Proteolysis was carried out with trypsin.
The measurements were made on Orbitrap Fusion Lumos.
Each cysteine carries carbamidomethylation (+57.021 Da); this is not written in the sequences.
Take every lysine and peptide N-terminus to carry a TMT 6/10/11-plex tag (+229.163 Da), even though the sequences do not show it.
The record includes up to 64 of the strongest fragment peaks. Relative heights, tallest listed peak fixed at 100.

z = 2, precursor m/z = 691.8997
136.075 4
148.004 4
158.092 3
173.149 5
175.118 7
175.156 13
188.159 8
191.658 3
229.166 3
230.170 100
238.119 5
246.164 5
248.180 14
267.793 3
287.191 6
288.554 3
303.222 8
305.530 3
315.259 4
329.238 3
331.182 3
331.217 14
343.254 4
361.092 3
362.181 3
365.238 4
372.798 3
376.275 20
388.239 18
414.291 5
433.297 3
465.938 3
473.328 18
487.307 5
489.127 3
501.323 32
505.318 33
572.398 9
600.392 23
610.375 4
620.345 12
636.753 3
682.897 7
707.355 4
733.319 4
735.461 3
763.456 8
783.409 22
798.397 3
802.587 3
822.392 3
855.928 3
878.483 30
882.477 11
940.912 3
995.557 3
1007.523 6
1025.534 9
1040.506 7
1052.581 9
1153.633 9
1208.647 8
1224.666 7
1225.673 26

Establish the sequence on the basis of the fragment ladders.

Precursor neutral mass is 1381.785 Da (m/z 691.8997, charge state 2+).

The y ions, taken from the C-terminus, build up from water plus a proton (19.018):
y1 376.275: +357.257 = K(+229.16)
y2 505.318: +129.043 = E
y3 620.345: +115.027 = D
y4 783.409: +163.064 = Y
y5 882.477: +99.068 = V
y6 995.557: +113.080 = L/I
y7 1052.581: +57.024 = G
The last y ion falls 330.21 short of MH+, which corresponds to T with the terminal +229.16

b series | from N-terminus | start H+ (1.007):
b1 331.217: +330.210 = T with the terminal +229.16
b2 388.239: +57.022 = G
b3 501.323: +113.084 = L/I
b4 600.392: +99.069 = V
b5 763.456: +163.064 = Y
b6 878.483: +115.027 = D
b7 1007.523: +129.040 = E
The gap from the last b ion to the whole peptide (MH+, less water) is 357.26, which corresponds to K(+229.16)

The spectrum matches TGLVYDEK, whose calculated mass is 1381.786 Da. The mass differences alone cannot distinguish L from I.

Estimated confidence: 99%
Fragment ions:
* 136.075 = immonium Y
* 230.170 = tag ion
* 303.222 = a1
* 331.217 = b1
* 376.275 = y1
* 388.239 = b2
* 473.328 = a3
* 487.307 = y2-H2O
* 501.323 = b3
* 505.318 = y2
* 572.398 = a4
* 600.392 = b4
* 620.345 = y3
* 682.897 = prec-H2O++
* 735.461 = a5
* 763.456 = b5
* 783.409 = y4
* 878.483 = b6
* 882.477 = y5
* 995.557 = y6
* 1007.523 = b7
* 1052.581 = y7